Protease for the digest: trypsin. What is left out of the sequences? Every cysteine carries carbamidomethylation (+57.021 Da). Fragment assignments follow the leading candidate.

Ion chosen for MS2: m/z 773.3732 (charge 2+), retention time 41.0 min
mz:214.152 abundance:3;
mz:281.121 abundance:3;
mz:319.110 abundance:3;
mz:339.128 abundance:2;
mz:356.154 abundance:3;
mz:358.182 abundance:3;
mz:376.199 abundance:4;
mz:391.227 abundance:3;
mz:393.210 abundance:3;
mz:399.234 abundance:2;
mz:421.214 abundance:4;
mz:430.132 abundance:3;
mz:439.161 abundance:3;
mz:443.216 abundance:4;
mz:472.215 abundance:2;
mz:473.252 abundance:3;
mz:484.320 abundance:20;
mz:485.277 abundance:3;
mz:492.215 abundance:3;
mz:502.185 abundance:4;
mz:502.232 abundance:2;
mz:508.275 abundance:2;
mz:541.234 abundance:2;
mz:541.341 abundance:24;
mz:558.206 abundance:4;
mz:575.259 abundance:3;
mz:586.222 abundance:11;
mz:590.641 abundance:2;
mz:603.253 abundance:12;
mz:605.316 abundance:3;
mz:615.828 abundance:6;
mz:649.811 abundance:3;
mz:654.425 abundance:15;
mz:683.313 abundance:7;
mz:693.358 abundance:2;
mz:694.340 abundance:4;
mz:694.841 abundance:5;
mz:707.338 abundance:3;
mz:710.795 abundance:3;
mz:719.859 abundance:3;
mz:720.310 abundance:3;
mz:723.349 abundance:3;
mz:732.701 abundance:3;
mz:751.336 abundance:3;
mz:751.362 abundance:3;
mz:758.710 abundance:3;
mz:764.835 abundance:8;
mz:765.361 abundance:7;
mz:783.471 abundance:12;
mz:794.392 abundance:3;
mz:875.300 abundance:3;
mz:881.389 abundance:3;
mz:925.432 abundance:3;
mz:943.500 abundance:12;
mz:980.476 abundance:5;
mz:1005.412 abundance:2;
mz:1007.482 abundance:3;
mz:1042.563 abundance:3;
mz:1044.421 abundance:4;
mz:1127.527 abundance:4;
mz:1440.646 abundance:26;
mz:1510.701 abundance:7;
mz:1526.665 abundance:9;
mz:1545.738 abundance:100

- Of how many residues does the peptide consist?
  A total of 14 residues.

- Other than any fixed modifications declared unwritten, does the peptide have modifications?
  No, there is none to report.

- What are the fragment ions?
  p+ (1545.74), y5+ (541.34), y4+ (484.32), y6+ (654.43), y8+ (943.50), b6+ (603.25), y7+ (783.47), b6-NH3+ (586.22), y12++ M+1 (694.84), y12++ (694.34), b10-H2O+ (1044.42), y9+ (1042.56), b3+ (319.11), b8-NH3+ (875.30), b4-NH3+ (430.13), y11-H2O++ (605.32), a6+ (575.26), internal-VCEL (502.23), b9+ (1005.41)

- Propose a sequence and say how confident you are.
  TGCQGVCELGPLVR - secure, 99%

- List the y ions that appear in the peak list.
  y4, y5, y6, y7, y8, y9 and y12.